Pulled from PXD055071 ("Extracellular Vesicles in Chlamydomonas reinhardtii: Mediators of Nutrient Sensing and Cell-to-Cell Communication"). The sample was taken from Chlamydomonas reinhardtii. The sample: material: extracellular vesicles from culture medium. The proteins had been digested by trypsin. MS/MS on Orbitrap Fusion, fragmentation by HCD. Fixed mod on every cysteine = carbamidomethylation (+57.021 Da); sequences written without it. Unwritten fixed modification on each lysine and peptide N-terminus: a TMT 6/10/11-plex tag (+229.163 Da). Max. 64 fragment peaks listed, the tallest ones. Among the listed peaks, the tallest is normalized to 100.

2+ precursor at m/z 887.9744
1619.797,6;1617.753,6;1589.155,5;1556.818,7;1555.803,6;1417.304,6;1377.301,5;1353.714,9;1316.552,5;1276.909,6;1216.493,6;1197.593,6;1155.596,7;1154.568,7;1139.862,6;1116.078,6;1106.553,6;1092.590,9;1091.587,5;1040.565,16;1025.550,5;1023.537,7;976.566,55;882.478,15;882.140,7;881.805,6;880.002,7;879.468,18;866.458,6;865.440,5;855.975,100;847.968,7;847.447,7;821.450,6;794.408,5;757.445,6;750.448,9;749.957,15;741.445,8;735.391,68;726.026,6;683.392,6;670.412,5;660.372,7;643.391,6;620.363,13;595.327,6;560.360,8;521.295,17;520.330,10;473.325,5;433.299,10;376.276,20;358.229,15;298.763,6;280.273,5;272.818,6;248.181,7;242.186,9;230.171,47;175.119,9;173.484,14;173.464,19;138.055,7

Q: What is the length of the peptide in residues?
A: 11 residues long.

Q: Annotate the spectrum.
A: y1 (376.276), y2 (433.299), y3 (520.330), y4 (683.392), y7 (1040.565), y8 (1155.596), b1 (358.229), b2 (521.295), b3 (620.363), b4 (735.391), y7-CH4SO (976.566), y7-NH3 (1023.537), parent-CH4SO++ (855.975), parent-NH3++ (879.468), cleaved tag (230.171)

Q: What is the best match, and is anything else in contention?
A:
  QYVDPM[Oxidation]IYSGK [0.99]

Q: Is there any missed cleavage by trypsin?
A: Missed cleavages: none.